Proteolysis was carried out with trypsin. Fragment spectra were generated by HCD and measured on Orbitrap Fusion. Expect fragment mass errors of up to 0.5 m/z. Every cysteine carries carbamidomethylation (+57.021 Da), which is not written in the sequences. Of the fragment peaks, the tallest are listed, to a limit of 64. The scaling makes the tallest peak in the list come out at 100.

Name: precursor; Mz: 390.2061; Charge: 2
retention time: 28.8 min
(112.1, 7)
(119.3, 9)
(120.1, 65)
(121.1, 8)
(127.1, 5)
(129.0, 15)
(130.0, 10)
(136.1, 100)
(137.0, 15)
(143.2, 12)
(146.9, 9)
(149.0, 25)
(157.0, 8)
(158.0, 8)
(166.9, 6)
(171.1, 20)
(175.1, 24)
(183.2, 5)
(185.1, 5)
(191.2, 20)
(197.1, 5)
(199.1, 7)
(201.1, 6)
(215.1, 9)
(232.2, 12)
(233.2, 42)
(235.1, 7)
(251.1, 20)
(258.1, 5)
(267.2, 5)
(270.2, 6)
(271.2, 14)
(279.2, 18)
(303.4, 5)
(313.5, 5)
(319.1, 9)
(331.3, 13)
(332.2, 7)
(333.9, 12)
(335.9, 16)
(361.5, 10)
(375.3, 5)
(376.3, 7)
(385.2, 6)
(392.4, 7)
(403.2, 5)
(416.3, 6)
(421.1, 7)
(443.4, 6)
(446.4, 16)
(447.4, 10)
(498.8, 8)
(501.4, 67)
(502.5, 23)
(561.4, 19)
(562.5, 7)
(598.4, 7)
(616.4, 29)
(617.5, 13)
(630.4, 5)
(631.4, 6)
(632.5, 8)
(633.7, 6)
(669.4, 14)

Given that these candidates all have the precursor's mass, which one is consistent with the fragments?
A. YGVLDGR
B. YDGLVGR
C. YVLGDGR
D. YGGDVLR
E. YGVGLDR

B fits best. The counts of b and y ions that match are 3 for A, 8 for B, 4 for C, 3 for D and 3 for E.

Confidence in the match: 0.99
Peak annotations:
* 175.1 = y1
* 232.2 = y2
* 251.1 = a2
* 279.2 = b2
* 331.3 = y3
* 501.4 = y5
* 502.5 = y5 isotope
* 598.4 = y6-H2O
* 616.4 = y6
* 617.5 = y6 isotope